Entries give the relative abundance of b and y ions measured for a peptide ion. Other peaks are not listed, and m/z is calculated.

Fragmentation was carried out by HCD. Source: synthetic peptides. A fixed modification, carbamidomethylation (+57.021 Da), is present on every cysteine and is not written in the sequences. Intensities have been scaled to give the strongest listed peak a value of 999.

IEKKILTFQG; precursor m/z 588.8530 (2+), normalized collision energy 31
{1063.6146, 160} [y9]
{973.6081, 430} [b8]
{934.5720, 539} [y8]
{826.5397, 340} [b7]
{806.4771, 210} [y7]
{725.4920, 420} [b6]
{678.3821, 70} [y6]
{612.4079, 360} [b5]
{565.2980, 110} [y5]
{551.3370, 490} [b9++]
{532.3110, 250} [y9++]
{499.3239, 230} [b4]
{487.3077, 180} [b8++]
{467.7896, 300} [y8++]
{452.2140, 120} [y4]
{413.7735, 20} [b7++]
{371.2289, 70} [b3]
{351.1663, 290} [y3]
{243.1339, 779} [b2]
{204.0979, 999} [y2]

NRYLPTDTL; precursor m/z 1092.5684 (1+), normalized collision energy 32
{978.5255, 20} [y8]
{961.4738, 50} [b8]
{860.4261, 999} [b7]
{745.3992, 10} [b6]
{659.3610, 40} [y6]
{547.2987, 110} [b4]
{546.2770, 270} [y5]
{434.2146, 40} [b3]
{271.1513, 80} [b2]

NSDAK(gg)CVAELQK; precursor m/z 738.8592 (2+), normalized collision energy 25
{1330.6056, 250} [b11]
{1275.6361, 140} [y10]
{1202.5470, 230} [b10]
{1160.6093, 300} [y9]
{1089.5721, 470} [y8]
{960.4203, 160} [b8]
{889.3832, 190} [b7]
{847.4342, 819} [y7]
{687.4036, 270} [y6]
{681.8377, 999} [y11++]
{638.3217, 589} [y10++]
{630.2842, 240} [b5]
{588.3351, 509} [y5]
{580.8082, 300} [y9++]
{545.2897, 190} [y8++]
{517.2980, 330} [y4]
{388.2554, 350} [y3]
{388.1463, 110} [b4]
{317.1092, 190} [b3]
{275.1714, 300} [y2]
{202.0822, 310} [b2]
{147.1128, 370} [y1]

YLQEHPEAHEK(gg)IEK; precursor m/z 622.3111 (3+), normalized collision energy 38
{1331.6703, 60} [y10]
{1234.5487, 40} [b10]
{1194.6113, 999} [y9]
{1097.5586, 140} [y8]
{968.5160, 300} [y7]
{897.4789, 240} [y6]
{851.4314, 160} [y13++]
{795.3890, 80} [b12++]
{794.8893, 90} [y12++]
{768.3675, 30} [b6]
{760.4199, 380} [y5]
{730.8600, 60} [y11++]
{671.3148, 90} [b5]
{666.3387, 290} [y10++]
{631.3774, 360} [y4]
{617.7780, 30} [b10++]
{597.8093, 679} [y9++]
{549.2829, 50} [y8++]
{534.2559, 50} [b4]
{484.7616, 90} [y7++]
{449.2431, 80} [y6++]
{405.2133, 110} [b3]
{389.2395, 210} [y3]
{277.1547, 230} [b2]
{276.1554, 250} [y2]
{147.1128, 300} [y1]

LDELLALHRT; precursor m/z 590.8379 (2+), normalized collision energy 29
{1067.5844, 130} [y9]
{952.5574, 180} [y8]
{905.5091, 30} [b8]
{823.5148, 240} [y7]
{768.4502, 20} [b7]
{710.4308, 769} [y6]
{655.3661, 100} [b6]
{597.3467, 999} [y5]
{584.3290, 80} [b5]
{534.2958, 190} [y9++]
{531.3087, 180} [b9++]
{526.3096, 390} [y4]
{476.7823, 210} [y8++]
{471.2449, 350} [b4]
{413.2256, 350} [y3]
{412.2610, 100} [y7++]
{358.1609, 779} [b3]
{355.7190, 50} [y6++]
{299.1770, 10} [y5++]
{276.1666, 140} [y2]
{229.1183, 440} [b2]
{120.0655, 40} [y1]

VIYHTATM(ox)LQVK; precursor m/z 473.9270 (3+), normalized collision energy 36
{1044.5507, 82} [y9]
{907.4918, 999} [y8]
{806.4440, 506} [y7]
{735.4069, 370} [y6]
{634.3593, 233} [y5]
{604.3106, 82} [y10++]
{522.7789, 397} [y9++]
{513.2820, 68} [b4]
{487.3239, 588} [y4]
{374.2398, 397} [y3]
{343.1870, 55} [b6++]
{246.1812, 671} [y2]
{213.1598, 329} [b2]
{147.1128, 848} [y1]

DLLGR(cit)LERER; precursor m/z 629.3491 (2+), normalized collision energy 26
{1083.5793, 110} [b9]
{1029.5800, 20} [y8]
{954.5367, 10} [b8]
{916.4959, 60} [y7]
{798.4356, 10} [b7]
{702.3893, 90} [y5]
{589.3052, 50} [y4]
{571.8356, 999} [y9++]
{556.3090, 10} [b5]
{515.2936, 80} [y8++]
{460.2627, 160} [y3]
{458.7516, 50} [y7++]
{399.2238, 30} [b4]
{342.2024, 70} [b3]
{304.1616, 30} [y2]
{229.1183, 190} [b2]
{175.1190, 220} [y1]

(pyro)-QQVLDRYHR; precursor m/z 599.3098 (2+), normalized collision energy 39
{1023.5007, 170} [b8]
{886.4418, 100} [b7]
{859.4533, 50} [y6]
{746.3693, 10} [y5]
{723.3784, 210} [b6]
{631.3423, 20} [y4]
{567.2773, 20} [b5]
{512.2540, 20} [b8++]
{479.7645, 30} [y7++]
{475.2412, 220} [y3]
{452.2504, 50} [b4]
{430.2303, 40} [y6++]
{373.6883, 30} [y5++]
{339.1663, 390} [b3]
{316.1748, 679} [y4++]
{312.1779, 170} [y2]
{240.0979, 569} [b2]
{175.1190, 999} [y1]

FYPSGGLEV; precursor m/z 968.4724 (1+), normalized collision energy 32
{851.3934, 20} [b8]
{821.4039, 70} [y8]
{722.3508, 50} [b7]
{658.3406, 999} [y7]
{609.2667, 40} [b6]
{561.2878, 40} [y6]
{552.2453, 20} [b5]
{474.2558, 40} [y5]
{408.1918, 20} [b3]
{360.2129, 10} [y3]
{311.1390, 120} [b2]
{247.1288, 60} [y2]

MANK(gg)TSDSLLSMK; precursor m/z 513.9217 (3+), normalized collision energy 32
{1223.6300, 40} [y10]
{1062.4884, 40} [b9]
{981.4921, 649} [y9]
{949.4044, 50} [b8]
{880.4445, 809} [y8]
{793.4124, 500} [y7]
{704.8586, 110} [y12++]
{678.3855, 679} [y6]
{669.3401, 140} [y11++]
{660.3134, 110} [b5]
{612.3187, 240} [y10++]
{591.3535, 370} [y5]
{559.2657, 100} [b4]
{478.2694, 969} [y4]
{365.1853, 999} [y3]
{330.6603, 30} [b5++]
{317.1278, 90} [b3]
{278.1533, 310} [y2]
{239.6383, 40} [y4++]
{203.0849, 330} [b2]
{147.1128, 500} [y1]